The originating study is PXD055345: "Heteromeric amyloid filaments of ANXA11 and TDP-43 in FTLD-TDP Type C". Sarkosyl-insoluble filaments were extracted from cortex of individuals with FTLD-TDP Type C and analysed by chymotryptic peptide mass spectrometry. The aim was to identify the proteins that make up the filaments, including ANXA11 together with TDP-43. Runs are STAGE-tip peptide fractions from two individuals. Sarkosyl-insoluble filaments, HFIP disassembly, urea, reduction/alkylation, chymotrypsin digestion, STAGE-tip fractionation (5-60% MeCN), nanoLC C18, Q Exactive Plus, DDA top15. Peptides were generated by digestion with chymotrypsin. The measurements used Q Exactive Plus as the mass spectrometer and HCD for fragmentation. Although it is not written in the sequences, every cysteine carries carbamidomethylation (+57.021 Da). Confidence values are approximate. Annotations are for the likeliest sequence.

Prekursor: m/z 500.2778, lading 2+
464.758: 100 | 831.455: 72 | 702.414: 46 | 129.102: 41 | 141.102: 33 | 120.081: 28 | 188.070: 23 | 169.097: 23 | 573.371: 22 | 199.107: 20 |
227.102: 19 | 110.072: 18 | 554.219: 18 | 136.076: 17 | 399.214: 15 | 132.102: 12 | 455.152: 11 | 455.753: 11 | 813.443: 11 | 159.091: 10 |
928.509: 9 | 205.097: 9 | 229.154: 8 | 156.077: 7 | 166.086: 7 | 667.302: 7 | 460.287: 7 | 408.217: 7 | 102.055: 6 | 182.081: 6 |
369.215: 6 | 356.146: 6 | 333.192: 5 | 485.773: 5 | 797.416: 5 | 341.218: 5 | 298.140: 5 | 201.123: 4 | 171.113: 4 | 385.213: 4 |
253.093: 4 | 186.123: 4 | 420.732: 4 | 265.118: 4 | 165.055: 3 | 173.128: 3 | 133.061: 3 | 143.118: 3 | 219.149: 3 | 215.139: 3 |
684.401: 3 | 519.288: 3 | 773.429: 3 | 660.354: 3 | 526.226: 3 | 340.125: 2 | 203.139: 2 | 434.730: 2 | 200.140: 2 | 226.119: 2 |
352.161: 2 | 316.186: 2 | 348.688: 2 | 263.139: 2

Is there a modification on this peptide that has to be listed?
The answer is no.

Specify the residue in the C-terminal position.
Leucine or isoleucine [L/I].

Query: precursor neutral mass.
998.541 Da [(m/z − 1.00728) × 2].

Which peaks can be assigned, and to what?
132.102 (y1 +L) | 203.139 (y2 +A) | 460.287 (y4 +RT) | 573.371 (y5 +L) | 702.414 (y6 +E) | 831.455 (y7 +E) | 928.509 (y8 +P) | 464.758 (y8++) | 169.097 (b2 +AP) | 298.140 (b3 +E) | 348.688 (b6++ +ELR) | 797.416 (b7 +T) | 399.214 (b7++) | 434.730 (b8++ +A) | 684.401 (y6-H2O) | 813.443 (y7-H2O) | 455.753 (y8-H2O++) | 141.102 (a2) | 199.107 (internal PE-CO) | 227.102 (internal PE) | 356.146 (internal PEE) | 102.055 (imm. E)

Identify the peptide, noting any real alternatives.
APEELRTAL
Assignment confidence: 0.99
Other contenders: none
Likely co-fragmented peptide: SDHDVIKW/2 at m/z 500.25, with 205.097 (y1) | 333.192 (y2) | 340.125 (b3) | 455.152 (b4) | 554.219 (b5) | 667.302 (b6)